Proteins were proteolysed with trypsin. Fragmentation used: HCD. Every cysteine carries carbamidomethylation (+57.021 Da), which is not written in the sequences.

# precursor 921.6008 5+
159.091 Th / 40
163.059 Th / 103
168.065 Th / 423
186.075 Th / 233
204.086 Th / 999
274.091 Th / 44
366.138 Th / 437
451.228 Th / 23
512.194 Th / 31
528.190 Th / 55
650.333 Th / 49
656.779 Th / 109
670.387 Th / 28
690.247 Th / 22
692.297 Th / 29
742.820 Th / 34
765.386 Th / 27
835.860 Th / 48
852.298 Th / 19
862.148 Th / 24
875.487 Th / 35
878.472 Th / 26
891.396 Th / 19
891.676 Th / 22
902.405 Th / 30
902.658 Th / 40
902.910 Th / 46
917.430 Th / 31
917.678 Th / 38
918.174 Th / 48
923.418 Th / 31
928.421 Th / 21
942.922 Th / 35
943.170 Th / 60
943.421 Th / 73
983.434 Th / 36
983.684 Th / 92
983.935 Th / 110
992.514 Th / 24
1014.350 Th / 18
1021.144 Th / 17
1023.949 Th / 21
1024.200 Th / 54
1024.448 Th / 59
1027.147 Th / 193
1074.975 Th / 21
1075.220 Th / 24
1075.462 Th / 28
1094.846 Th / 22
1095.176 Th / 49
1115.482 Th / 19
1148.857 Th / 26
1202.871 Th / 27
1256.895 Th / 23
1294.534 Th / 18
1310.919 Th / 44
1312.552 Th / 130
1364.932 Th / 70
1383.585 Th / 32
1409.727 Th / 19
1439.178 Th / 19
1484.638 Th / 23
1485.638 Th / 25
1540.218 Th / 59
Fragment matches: y6 (650.333), y8 +YD (928.421), y12 (1312.552), y12 2+ (656.779), y13 +A (1383.585), y13 2+ (692.297), y14 +T (1484.638), y14 2+ (742.820), y15 2+ +W (835.860), y17 2+ +LT (942.922), b4 (451.228), b8 (765.386), b9 +I (878.472), b10 +N (992.514), y12-H2O (1294.534), oxonium HexNAc-2H2O (168.065), oxonium HexNAc-H2O (186.075), oxonium HexNAc (204.086), oxonium HexHexNAc (366.138), oxonium HexHexNAcFuc (512.194), oxonium Hex2HexNAc (528.190), Y4 4+ (902.405), Y1 3+ (1027.147), Y2 3+ (1094.846), Y3 3+ (1148.857), Y4 3+ (1202.871), Y5 3+ (1256.895), Y1 2+ (1540.218), immonium W (159.091), Y4 4+ isotope (902.658), Y4 4+ 2nd isotope (902.910), y17 2+ isotope (943.421), Y2 3+ isotope (1095.176), y14 isotope (1485.638)
Putative IDs:
- AEIHGGSLINLTWTAPGDDYDHGTAHK plus an N-glycan near 1728 Da; its composition is open [90%]